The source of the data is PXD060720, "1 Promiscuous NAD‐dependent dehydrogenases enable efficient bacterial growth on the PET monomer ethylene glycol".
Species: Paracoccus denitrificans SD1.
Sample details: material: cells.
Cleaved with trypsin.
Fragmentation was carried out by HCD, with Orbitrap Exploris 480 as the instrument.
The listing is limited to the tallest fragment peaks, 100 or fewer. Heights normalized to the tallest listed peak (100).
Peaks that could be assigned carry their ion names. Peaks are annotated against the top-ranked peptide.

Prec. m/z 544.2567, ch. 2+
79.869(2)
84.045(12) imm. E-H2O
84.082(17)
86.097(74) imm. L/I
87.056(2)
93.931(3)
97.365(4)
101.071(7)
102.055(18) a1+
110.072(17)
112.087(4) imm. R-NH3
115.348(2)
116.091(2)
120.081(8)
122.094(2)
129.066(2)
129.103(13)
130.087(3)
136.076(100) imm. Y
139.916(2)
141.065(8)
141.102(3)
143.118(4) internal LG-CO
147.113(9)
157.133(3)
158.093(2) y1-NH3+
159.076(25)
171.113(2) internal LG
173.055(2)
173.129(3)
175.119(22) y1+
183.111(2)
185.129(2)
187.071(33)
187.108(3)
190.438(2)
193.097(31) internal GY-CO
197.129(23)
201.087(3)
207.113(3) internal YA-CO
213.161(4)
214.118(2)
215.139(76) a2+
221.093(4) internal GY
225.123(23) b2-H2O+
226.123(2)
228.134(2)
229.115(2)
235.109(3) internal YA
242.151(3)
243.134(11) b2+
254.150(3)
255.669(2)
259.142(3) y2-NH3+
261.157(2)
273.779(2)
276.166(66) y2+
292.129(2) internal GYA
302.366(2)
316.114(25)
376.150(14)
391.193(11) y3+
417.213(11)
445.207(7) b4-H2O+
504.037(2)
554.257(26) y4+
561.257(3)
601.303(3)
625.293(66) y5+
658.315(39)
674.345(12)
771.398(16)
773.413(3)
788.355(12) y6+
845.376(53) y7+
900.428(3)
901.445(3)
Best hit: ELGYAYDTR (prob. 0.99)
Chemical formula: C48H70N12O17 | Calculated mass: 1086.4982 Da | Mass error: +0.6 ppm | Matched intensity: 64% | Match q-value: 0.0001 | Taxon: Paracoccus denitrificans